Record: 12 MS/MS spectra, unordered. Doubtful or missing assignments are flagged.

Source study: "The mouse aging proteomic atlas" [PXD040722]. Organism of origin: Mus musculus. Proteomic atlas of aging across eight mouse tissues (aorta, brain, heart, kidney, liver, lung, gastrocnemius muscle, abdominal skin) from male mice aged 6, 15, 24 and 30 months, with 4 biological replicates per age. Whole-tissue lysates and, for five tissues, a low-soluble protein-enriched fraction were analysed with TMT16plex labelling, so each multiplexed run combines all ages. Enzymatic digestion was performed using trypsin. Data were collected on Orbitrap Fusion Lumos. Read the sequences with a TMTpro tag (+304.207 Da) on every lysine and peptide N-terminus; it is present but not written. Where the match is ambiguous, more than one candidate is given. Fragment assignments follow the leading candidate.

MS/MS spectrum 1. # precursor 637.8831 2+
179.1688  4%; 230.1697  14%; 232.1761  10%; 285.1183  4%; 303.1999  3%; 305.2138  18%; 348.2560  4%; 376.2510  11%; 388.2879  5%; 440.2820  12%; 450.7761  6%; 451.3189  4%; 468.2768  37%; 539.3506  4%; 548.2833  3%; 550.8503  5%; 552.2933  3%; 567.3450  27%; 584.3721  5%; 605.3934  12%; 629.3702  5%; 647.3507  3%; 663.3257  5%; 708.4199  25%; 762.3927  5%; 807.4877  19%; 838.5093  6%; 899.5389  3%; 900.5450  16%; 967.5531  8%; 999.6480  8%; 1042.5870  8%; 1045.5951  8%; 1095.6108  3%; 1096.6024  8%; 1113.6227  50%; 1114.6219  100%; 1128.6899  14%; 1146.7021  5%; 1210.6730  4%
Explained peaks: nothing assigned
Call: no confident match
Observed mass: 1273.752 Da

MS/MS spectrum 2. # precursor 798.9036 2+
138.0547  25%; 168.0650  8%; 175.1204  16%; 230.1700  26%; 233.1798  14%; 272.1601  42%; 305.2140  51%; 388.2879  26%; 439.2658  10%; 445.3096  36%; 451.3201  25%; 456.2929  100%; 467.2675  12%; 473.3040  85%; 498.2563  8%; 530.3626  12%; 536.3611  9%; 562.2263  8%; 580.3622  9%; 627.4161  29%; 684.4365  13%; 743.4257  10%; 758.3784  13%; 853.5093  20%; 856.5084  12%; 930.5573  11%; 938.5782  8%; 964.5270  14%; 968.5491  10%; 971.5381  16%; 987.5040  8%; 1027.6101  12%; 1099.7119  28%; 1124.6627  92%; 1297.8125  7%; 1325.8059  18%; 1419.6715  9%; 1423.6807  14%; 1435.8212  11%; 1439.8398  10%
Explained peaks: nothing assigned
Call: no confident match
Observed mass: 1595.793 Da

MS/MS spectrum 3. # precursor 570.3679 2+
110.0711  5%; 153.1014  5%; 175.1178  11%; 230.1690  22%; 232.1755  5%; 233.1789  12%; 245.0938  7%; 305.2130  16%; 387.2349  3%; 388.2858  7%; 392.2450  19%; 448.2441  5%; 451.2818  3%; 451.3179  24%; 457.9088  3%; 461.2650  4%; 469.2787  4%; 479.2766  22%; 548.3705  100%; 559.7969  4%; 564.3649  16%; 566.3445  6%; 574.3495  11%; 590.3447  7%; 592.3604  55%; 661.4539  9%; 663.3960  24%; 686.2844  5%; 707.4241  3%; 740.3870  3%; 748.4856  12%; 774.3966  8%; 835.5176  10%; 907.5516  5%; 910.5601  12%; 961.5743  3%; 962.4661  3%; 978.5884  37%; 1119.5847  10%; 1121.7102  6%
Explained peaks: nothing assigned
Call: unassigned
Observed mass: 1138.721 Da

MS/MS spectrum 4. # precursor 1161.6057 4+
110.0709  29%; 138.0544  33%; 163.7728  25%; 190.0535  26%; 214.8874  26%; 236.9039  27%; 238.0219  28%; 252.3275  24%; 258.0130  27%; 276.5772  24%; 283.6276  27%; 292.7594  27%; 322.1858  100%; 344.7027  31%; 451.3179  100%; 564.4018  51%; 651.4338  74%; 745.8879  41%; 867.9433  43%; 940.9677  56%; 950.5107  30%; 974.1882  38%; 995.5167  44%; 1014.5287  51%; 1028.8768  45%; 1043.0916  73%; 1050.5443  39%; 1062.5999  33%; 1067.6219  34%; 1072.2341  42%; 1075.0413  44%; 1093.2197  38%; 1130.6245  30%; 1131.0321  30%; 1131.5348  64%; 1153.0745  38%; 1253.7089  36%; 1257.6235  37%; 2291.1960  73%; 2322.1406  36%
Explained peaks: nothing assigned
Call: unknown
Observed mass: 4642.394 Da

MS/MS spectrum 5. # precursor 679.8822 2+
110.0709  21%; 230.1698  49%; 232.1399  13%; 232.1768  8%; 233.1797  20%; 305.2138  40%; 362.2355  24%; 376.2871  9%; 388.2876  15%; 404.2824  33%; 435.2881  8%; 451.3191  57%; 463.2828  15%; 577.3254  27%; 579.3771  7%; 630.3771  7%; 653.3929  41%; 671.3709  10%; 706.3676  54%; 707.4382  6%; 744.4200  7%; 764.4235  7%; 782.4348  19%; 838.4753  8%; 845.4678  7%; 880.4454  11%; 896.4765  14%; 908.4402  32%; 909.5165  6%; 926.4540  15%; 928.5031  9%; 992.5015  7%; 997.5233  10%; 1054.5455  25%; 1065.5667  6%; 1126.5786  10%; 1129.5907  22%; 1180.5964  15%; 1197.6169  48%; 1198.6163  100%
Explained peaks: nothing assigned
Call: no confident match
Observed mass: 1357.750 Da

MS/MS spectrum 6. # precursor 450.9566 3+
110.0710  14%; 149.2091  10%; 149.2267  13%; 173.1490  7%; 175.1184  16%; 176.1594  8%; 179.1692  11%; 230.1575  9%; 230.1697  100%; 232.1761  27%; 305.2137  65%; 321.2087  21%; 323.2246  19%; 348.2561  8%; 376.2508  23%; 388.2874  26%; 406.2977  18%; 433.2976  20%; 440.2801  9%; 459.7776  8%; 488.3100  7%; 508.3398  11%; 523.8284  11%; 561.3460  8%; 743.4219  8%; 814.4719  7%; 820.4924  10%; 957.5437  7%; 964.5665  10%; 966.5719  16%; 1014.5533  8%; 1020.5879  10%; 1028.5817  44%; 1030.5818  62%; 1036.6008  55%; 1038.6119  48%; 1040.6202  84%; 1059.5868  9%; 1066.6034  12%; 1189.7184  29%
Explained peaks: nothing assigned
Call: no peptide assigned
Observed mass: 1349.848 Da

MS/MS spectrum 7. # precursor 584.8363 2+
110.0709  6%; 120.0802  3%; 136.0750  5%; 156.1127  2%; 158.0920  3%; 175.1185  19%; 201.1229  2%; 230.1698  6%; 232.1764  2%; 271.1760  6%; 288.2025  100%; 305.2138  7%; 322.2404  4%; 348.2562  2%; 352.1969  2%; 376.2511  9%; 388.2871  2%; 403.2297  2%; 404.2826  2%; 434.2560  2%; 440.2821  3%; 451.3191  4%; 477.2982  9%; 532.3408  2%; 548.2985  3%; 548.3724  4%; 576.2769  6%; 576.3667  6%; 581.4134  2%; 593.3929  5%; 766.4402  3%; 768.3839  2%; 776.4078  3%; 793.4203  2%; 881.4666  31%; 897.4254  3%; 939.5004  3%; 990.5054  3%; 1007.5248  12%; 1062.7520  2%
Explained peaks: nothing assigned
Call: unassigned
Observed mass: 1167.658 Da

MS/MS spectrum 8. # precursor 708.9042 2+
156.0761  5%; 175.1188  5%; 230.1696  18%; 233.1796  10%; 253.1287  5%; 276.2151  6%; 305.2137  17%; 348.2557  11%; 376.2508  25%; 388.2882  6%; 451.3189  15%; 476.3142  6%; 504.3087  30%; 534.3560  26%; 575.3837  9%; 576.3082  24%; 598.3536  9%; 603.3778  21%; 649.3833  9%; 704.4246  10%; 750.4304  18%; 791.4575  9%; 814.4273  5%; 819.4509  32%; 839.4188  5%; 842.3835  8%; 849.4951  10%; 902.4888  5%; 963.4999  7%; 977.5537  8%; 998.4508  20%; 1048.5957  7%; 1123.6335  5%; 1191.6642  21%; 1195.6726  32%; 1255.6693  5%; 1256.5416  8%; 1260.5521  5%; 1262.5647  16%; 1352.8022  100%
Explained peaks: nothing assigned
Call: no peptide assigned
Observed mass: 1415.794 Da

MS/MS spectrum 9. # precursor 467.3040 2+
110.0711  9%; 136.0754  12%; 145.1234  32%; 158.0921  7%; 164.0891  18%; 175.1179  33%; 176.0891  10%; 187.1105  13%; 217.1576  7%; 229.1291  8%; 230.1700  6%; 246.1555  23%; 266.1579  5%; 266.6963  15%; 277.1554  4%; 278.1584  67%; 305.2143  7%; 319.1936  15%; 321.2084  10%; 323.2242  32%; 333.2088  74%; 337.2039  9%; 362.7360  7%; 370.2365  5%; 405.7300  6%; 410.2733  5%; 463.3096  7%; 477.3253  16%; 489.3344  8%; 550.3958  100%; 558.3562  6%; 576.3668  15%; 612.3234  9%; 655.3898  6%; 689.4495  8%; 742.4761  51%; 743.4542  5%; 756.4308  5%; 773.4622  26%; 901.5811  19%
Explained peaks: nothing assigned
Call: none found
Observed mass: 932.593 Da

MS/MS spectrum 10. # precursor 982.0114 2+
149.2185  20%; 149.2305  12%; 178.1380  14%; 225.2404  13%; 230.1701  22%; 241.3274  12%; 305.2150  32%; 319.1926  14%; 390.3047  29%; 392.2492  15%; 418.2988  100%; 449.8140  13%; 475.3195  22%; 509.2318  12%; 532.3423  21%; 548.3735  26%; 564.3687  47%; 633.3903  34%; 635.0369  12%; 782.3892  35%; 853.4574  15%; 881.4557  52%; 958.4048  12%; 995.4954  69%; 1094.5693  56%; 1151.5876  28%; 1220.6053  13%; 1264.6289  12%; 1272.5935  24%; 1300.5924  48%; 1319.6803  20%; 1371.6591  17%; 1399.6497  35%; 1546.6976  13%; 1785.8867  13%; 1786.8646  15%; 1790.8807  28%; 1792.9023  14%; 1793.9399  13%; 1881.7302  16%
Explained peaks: nothing assigned
Call: no reliable match
Observed mass: 1962.008 Da

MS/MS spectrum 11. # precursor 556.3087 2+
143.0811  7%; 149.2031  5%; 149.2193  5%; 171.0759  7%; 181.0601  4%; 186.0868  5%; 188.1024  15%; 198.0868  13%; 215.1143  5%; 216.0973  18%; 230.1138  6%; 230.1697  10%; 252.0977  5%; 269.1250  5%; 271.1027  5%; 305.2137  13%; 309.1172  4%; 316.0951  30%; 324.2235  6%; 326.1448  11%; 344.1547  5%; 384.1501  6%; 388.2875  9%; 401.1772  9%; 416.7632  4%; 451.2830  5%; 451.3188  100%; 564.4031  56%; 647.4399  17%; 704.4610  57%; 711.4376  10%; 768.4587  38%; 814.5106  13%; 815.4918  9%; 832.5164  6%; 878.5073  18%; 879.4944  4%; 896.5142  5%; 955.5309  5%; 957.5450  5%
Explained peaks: nothing assigned
Call: unassigned
Observed mass: 1110.603 Da

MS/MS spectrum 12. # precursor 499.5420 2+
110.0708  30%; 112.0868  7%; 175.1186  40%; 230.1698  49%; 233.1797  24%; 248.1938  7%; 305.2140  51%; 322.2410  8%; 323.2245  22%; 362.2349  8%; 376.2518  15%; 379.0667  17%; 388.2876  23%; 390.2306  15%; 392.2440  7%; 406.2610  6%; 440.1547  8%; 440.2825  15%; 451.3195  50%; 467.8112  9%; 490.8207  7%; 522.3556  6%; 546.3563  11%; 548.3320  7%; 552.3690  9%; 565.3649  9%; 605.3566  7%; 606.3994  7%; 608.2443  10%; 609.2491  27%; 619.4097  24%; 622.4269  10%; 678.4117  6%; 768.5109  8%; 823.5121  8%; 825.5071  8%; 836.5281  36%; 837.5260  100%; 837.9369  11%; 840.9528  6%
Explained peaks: nothing assigned
Call: none found
Observed mass: 997.069 Da